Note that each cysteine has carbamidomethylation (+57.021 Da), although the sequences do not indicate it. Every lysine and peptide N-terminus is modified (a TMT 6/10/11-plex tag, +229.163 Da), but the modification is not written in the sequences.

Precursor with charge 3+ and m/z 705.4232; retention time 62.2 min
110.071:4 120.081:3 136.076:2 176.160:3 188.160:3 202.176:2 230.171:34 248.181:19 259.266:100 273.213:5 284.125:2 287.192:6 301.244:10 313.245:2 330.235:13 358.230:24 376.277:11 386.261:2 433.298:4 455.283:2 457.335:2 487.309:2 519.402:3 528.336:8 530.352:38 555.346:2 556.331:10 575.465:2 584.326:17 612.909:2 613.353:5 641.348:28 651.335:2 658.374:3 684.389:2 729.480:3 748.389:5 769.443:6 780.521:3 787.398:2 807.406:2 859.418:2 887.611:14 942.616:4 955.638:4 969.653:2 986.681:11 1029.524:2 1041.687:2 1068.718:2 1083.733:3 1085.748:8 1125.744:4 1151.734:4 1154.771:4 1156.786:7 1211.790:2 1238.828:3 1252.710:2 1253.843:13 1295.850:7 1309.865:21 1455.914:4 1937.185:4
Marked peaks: y(1) +K 376.28, y(2) +G 433.30, y(3) +P 530.35, y(4) +K 887.61, y(5) +V 986.68, y(6) +V 1085.75, y(7) +A 1156.79, b(1) +G 287.19, b(2) +A 358.23, b(3) +P 455.28, b(4) +E 584.33, b(5) +G 641.35, b(6) +W[Dioxidation] 859.42, b(8) +VA 1029.52, y(5)-17 969.65, y(6)-17 1068.72, y(8)-17 1238.83, a(2) 330.24, a(4) 556.33, a(5) 613.35, int PEG 284.13, intact tag 230.17
Likeliest peptide: GAPEGW[Dioxidation]VAVVKPGK
Certainty: 90%
Modifications: dioxidation on W6
Formula: C89[13C]12H163N20[15N]3O25
Mass error: -1.2 ppm
Explained intensity: 46%
Backbone bonds with an ion: 13 of 13
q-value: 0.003
From protein: Large ribosomal subunit protein uL16 (rplP, P14577)
Location: 88-101
Precursor neutral mass: 2113.248 Da

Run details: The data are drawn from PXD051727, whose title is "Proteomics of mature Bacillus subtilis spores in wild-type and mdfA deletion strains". The analysed material came from Bacillus subtilis PY79. The digestion used trypsin. Spectra were acquired on Orbitrap Fusion.